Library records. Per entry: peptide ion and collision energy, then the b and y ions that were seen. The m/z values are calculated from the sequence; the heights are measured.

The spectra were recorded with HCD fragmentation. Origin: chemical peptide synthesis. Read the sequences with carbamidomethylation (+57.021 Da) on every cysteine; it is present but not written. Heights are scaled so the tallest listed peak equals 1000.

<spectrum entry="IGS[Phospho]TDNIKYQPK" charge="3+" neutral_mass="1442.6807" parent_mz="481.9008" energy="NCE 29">
<mz>147.11 171.11 244.17 372.22 388.74 445.76 503.27 535.29 553.80 637.29 663.38 665.81 776.47 890.51 1005.54</mz>
<y>190 170 1000 150 50 100 110 420 170 70 530 130 200 160 150</y>
<annotation>"y1+" "b2+" "y2+" "y3+" "y6++" "y7++" "y8++" "y4+" "y9++" "y10++" "y5+" "y11++" "y6+" "y7+" "y8+"</annotation>
</spectrum>

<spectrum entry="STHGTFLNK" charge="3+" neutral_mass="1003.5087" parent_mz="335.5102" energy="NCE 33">
<mz>131.08 147.11 163.58 187.62 189.09 261.16 326.15 374.24 383.17 408.72 484.22 521.31 631.28 679.38</mz>
<y>30 890 30 30 30 1000 180 460 220 50 190 90 40 90</y>
<annotation>"y2++" "y1+" "b3++" "y3++" "b2+" "y2+" "b3+" "y3+" "b4+" "y7++" "b5+" "y4+" "b6+" "y6+"</annotation>
</spectrum>

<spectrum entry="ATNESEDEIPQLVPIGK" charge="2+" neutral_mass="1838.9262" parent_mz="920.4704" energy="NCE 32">
<mz>147.11 173.09 204.13 287.14 317.22 414.27 416.18 503.21 513.34 626.42 632.25 747.28 851.53 876.32 964.62 989.41 1093.66 1208.69 1337.73 1424.76</mz>
<y>20 10 190 30 40 1000 50 20 90 30 10 30 340 50 40 40 10 30 20 30</y>
<annotation>"y1+" "b2+" "y2+" "b3+" "y3+" "y4+" "b4+" "b5+" "y5+" "y6+" "b6+" "b7+" "y8+" "b8+" "y9+" "b9+" "y10+" "y11+" "y12+" "y13+"</annotation>
</spectrum>